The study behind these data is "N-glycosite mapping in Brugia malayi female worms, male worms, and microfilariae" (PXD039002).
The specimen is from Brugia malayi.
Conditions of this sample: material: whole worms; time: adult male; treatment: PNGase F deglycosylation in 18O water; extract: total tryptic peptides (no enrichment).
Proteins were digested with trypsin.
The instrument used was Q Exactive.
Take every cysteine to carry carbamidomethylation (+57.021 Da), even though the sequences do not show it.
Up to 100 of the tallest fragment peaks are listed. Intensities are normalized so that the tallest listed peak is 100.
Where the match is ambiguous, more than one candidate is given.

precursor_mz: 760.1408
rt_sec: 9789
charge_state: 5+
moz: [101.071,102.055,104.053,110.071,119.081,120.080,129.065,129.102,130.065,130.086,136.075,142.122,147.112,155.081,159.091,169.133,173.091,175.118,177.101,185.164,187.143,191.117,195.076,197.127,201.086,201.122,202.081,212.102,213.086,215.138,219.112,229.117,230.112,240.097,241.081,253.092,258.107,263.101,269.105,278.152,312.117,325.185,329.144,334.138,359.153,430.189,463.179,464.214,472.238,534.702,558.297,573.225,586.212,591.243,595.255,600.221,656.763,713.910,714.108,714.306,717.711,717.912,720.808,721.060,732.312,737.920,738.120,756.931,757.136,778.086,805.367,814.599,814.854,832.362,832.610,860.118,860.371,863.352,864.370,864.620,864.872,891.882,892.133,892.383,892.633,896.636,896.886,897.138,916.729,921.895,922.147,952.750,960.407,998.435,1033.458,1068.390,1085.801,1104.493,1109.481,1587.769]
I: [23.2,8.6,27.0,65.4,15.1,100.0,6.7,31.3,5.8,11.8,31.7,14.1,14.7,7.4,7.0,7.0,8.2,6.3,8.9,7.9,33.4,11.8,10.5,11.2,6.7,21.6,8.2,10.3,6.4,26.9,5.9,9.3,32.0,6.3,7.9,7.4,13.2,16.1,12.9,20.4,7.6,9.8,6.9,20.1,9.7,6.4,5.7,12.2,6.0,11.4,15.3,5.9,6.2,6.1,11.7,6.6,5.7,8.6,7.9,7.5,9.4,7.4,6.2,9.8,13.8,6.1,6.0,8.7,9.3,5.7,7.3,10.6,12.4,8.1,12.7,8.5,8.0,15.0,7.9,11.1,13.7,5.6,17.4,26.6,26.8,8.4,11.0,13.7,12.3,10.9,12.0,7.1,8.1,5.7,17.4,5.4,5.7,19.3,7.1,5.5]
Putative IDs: {"ITQEAFDIMGFEDHETHDLYSNVAGIMHMGEMK": "fairly high"}
Modifications: none
Molecular formula: C164H246N42O54S4
Precursor error: -0.0 ppm
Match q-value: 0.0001
Source protein: BMA-MYO-3 (Bma-myo-3, A0A1P6BIP7)
Taxon: Brugia malayi
Measured neutral mass: 3795.668 Da
Stretches of unproven order: I1-T2, Q3-E4, A5-D7, G10-V23, G25-I26, G30-E31
Peak identities: 101.07 = imm Q | 102.06 = imm E | 104.05 = imm M | 110.07 = imm H | 120.08 = imm F | 129.10 = y1-18 | 130.09 = y1-17 | 136.08 = imm Y | 147.11 = y1 | 187.14 = a2 | 197.13 = b2-18 | 215.14 = b2 | 278.15 = y2 | 325.19 = b3-18 | 329.14 = QEA internal | 334.14 = AFD internal | 359.15 = TQE internal | 430.19 = TQEA internal | 463.18 = EAFD internal | 464.21 = y4 | 472.24 = b4 | 595.26 = y5 | 714.31 = y6-18 | 732.31 = y6 | 805.37 = b7 | 863.35 = y7 | 916.73 = y24^3 | 960.41 = y25^3 | 1033.46 = y9 | 1104.49 = y10